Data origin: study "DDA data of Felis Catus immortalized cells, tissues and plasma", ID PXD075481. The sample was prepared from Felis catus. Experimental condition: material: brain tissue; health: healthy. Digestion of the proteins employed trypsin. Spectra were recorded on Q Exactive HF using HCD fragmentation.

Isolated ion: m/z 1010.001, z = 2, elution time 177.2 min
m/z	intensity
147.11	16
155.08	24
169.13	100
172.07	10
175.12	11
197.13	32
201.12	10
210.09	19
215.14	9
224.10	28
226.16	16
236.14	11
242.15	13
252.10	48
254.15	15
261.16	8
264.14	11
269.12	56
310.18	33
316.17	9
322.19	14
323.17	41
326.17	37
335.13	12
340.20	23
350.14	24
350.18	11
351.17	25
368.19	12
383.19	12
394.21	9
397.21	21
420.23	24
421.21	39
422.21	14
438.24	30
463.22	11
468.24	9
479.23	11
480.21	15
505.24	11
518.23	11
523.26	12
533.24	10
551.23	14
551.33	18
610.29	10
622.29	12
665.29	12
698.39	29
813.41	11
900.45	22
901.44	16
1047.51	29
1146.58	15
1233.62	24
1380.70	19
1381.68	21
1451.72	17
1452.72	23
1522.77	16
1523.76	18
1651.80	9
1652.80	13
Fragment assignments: 147.11 is y1, 155.08 is int. GP, 169.13 is int. PV-CO, 172.07 is b2, 197.13 is int. PV, 242.15 is int. LQ, 252.10 is b3-NH3, 254.15 is int. GPV, 261.16 is int. FL, 269.12 is b3, 310.18 is y2, 326.17 is int. PVE, 340.20 is a4, 350.14 is int. FSD, 350.18 is b4-H2O, 351.17 is b4-NH3, 368.19 is b4, 383.19 is int. GPVE, 397.21 is int. PVEA, 420.23 is y3-H2O, 421.21 is y3-NH3, 438.24 is y3, 463.22 is int. SDFL, 468.24 is int. PVEAA, 479.23 is b5-H2O, 480.21 is b5-NH3, 622.29 is b7-NH3, 698.39 is y5, 813.41 is y6, 900.45 is y7, 1047.51 is y8, 1146.58 is y9, 1233.62 is y10, 1380.70 is y11, 1451.72 is y12, 1452.72 is y12 13C, 1522.77 is y13, 1651.80 is y14, 1652.80 is y14 13C
Peptide call: NGPVEAAFSVFSDFLQYK - almost certain
Modified residues: none
Theoretical neutral mass: 2017.9785 Da
Matched intensity: 71%
Backbone bonds with an ion: 15 of 17
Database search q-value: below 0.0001
Observed mass: 2017.987 Da
Stretches of unproven order: N1-G2, F14-L15